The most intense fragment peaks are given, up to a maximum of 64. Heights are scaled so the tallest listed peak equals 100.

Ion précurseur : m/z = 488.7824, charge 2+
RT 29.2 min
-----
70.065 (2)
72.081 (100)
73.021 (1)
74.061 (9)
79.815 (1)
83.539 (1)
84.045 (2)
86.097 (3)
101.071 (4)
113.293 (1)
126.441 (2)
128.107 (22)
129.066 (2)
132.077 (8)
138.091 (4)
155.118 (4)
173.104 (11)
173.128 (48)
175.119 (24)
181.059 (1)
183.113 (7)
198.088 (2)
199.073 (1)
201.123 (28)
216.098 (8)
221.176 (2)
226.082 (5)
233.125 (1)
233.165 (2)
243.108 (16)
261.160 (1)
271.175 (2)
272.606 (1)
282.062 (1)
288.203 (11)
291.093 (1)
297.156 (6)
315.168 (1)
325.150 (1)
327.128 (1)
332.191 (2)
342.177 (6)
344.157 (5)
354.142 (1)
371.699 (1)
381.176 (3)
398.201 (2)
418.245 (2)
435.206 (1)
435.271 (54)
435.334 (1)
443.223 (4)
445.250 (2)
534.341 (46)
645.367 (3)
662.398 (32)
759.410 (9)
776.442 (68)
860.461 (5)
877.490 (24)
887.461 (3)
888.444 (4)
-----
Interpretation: VTNQVFLR (prob. 99%)
Modifications: none
Chemical formula: C44H73N13O12
Calculated monoisotopic mass: 975.5502 Da
Mass error: +0.1 ppm
Bond coverage: 7 of 7
Protein: Bis(5'-adenosyl)-triphosphatase (SMACR_00924, A0A8S8ZTG0)
Protein positions: 38-45
Organism: Sordaria macrospora
Assignments: 175.12 [y1 +R] | 288.20 [y2 +L] | 435.27 [y3 +F] | 534.34 [y4 +V] | 662.40 [y5 +Q] | 776.44 [y6 +N] | 877.49 [y7 +T] | 201.12 [b2 +VT] | 315.17 [b3 +N] | 443.22 [b4 +Q] | 271.18 [y2-NH3] | 418.25 [y3-NH3] | 645.37 [y5-NH3] | 759.41 [y6-NH3] | 860.46 [y7-NH3] | 183.11 [b2-H2O] | 297.16 [b3-H2O] | 173.13 [a2] | 198.09 [int TN-H2O] | 216.10 [int TN] | 233.17 [int FL-CO] | 243.11 [int NQ] | 261.16 [int FL] | 342.18 [int NQV] | 344.16 [int TNQ] | 72.08 [Imm-V] | 74.06 [Imm-T] | 84.05 [Imm-Q-NH3] | 86.10 [Imm-L/I] | 101.07 [Imm-Q]

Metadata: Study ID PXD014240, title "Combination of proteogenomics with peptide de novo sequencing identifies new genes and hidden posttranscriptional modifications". Organism: Sordaria macrospora. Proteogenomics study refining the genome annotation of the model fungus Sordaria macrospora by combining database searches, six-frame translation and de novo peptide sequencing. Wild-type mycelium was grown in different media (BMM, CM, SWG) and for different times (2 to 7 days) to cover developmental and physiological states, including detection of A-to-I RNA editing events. Sample details: strain: R19027 (wild type); genotype: wild type; genome: PRJNA391581; material: mycelium; time: 7 days; medium: BMM liquid medium; method: trypsin digestion, pH 8. The sample was digested using trypsin.